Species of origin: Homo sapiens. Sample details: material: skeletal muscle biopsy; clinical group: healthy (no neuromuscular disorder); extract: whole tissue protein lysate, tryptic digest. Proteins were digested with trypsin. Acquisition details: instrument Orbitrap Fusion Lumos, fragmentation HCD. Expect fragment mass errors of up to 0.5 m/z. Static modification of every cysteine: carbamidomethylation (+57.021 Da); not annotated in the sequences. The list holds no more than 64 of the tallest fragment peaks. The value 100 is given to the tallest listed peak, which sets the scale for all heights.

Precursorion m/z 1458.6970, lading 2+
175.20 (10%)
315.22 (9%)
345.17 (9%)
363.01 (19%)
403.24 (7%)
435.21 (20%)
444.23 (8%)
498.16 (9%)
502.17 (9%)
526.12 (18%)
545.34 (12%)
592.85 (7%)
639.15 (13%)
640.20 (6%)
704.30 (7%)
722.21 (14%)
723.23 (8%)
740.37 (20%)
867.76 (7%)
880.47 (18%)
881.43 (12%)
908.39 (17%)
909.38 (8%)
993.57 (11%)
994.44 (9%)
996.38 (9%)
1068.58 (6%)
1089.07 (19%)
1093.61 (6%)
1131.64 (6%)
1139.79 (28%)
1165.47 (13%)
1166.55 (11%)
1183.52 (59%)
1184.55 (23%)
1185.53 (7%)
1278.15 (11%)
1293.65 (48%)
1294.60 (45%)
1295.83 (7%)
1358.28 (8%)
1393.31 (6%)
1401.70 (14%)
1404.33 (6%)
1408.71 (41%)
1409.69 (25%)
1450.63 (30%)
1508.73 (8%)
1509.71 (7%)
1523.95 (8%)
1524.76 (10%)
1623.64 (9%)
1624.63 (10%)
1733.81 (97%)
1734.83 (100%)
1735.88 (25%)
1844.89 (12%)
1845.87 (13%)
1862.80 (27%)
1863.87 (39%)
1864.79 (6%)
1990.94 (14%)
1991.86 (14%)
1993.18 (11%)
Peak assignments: 175.20 -> y(1) +R, 403.24 -> y(3) +VE, 502.17 -> y(4) +V, 880.47 -> y(7) +TNY, 993.57 -> y(8) +I, 1293.65 -> y(12), 1408.71 -> y(13) +D, 1733.81 -> y(16) +PLD, 1862.80 -> y(17) +E, 1990.94 -> y(18) +K, 1089.07 -> y(19)^2 +W, 1139.79 -> y(20)^2 +T, 363.01 -> b(3) +DSC, 526.12 -> b(4) +Y, 639.15 -> b(5) +L, 740.37 -> b(6) +T, 1183.52 -> b(9) +WKE, 1508.73 -> b(12) +PLD, 1623.64 -> b(13) +D, 1844.89 -> y(17)-H2O, 345.17 -> b(3)-H2O, 722.21 -> b(6)-H2O, 908.39 -> b(7)-H2O, 1165.47 -> b(9)-H2O, 498.16 -> a(4), 1450.63 -> prec-NH3^2, 640.20 -> b(5) iso1, 723.23 -> b(6)-H2O iso1, 881.43 -> y(7) iso1, 909.38 -> b(7)-H2O iso1, 994.44 -> y(8) iso1, 1184.55 -> b(9) iso1, 1294.60 -> y(12) iso1, 1409.69 -> y(13) iso1, 1509.71 -> b(12) iso1, 1624.63 -> b(13) iso1, 1734.83 -> y(16) iso1, 1991.86 -> y(18) iso1
Top candidate: DSCYLTWKEPLDDGGSVITNYVVER
How sure: secure, 99%
Formula: C128H194N32O44S
Calculated mass: 2915.3647 Da
Share of listed intensity explained: 75%
Backbone bonds with an ion: 14 of 24
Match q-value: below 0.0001
Source protein: Titin (TTN, Q8WZ42)
Species: Homo sapiens
Order not fixed by the main ion series: D1-C3, P10-D12, G14-V17, T19-Y21, V23-E24